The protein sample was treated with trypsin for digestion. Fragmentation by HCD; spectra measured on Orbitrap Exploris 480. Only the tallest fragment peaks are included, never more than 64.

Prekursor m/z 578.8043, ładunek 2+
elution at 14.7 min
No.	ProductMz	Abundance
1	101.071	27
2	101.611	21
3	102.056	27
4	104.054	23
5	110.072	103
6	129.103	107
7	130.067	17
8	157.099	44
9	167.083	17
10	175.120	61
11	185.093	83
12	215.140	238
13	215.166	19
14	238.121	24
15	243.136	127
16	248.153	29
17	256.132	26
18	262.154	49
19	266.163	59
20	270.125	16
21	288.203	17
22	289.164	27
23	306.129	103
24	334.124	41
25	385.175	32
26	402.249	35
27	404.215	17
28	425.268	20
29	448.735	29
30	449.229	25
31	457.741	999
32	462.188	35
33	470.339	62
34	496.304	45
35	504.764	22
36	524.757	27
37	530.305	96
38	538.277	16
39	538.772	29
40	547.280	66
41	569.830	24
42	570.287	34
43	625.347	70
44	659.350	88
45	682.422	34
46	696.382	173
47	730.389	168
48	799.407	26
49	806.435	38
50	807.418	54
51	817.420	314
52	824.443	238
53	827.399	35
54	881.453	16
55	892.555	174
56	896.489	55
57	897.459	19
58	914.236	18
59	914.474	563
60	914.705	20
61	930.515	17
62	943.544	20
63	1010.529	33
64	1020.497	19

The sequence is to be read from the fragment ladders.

The neutral mass of the precursor (m/z 578.8043, 2+) is 1155.594 Da.

We read the y series from the C-terminus, starting from water plus a proton (19.018):
y1 175.120: +156.102 = R
y2 289.164: +114.044 = N
y3 402.249: +113.085 = L/I
y4 530.305: +128.056 = Q
y5 659.350: +129.045 = E
y6 730.389: +71.039 = A
y7 817.420: +87.031 = S
y8 914.474: +97.054 = P
Intact peptide (MH+) less the final y ion: 242.13 = a gap that could be E + L/I, or K + N

What the steps support is [gap 242.13]PSAEQLNR; they leave the rest open. Read L as L or I.

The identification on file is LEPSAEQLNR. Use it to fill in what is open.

242.13: LE, 242.127 by calculation
The whole peptide comes to 1155.588 Da, against 1155.594 measured.

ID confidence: 99%
Assignments: [(101.071, "immonium Q"), (102.056, "immonium E"), (157.099, "PS-CO internal"), (167.083, "PS-H2O internal"), (175.120, "y1"), (185.093, "PS internal"), (215.140, "a2"), (238.121, "PSA-H2O internal"), (243.136, "b2"), (256.132, "PSA internal"), (289.164, "y2"), (385.175, "EPSA internal"), (402.249, "y3"), (448.735, "y8-H2O 2+"), (449.229, "y8-NH3 2+"), (457.741, "y8 2+"), (530.305, "y4"), (570.287, "p-NH3 2+"), (659.350, "y5"), (730.389, "y6"), (799.407, "y7-H2O"), (817.420, "y7"), (914.474, "y8")]